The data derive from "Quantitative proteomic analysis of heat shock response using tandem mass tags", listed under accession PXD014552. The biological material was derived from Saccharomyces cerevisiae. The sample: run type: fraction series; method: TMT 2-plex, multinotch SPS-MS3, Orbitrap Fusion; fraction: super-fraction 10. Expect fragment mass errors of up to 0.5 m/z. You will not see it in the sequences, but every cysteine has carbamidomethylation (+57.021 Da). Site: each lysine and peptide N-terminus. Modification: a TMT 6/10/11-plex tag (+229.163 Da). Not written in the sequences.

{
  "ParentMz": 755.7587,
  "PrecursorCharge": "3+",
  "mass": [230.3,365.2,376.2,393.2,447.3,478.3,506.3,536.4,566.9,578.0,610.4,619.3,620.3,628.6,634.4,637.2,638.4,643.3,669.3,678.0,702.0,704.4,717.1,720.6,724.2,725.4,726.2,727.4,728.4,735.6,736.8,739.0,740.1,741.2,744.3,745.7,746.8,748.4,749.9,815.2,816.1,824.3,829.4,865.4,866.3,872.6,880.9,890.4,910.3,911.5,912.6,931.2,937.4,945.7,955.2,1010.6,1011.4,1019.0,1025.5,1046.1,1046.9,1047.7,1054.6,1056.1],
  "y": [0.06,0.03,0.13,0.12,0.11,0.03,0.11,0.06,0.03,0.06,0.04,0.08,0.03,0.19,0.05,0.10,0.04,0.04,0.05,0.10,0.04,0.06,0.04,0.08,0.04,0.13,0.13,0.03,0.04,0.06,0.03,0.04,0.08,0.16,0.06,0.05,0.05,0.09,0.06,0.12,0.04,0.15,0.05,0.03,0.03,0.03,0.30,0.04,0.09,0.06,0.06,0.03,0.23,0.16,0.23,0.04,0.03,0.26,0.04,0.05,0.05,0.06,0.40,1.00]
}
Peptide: YILEYVTCKTCK (prob. 99%)
Modifications: only the fixed ones; Precursor error: +1.1 ppm; Bonds covered: 9 of 11; From protein: Eukaryotic translation initiation factor 2 subunit beta (SUI3, P09064); Protein's organism: Saccharomyces cerevisiae; Measured neutral mass: 2264.254 Da; Order not fixed by the main ion series: T7-K9
Peak labels: a1 = 365.2; y1 = 376.2; b1 = 393.2; a2 = 478.3; b2 = 506.3; y6^2+ = 628.6; y3 = 637.2; y7^2+ = 678.0; b4 = 748.4; b9^2+ = 815.2; y9^2+ = 824.3; b10^2+ = 865.4; y10^2+ = 880.9; y11^2+ = 937.4; b11^2+ = 945.7; b6 = 1010.6; b6 isotope = 1011.4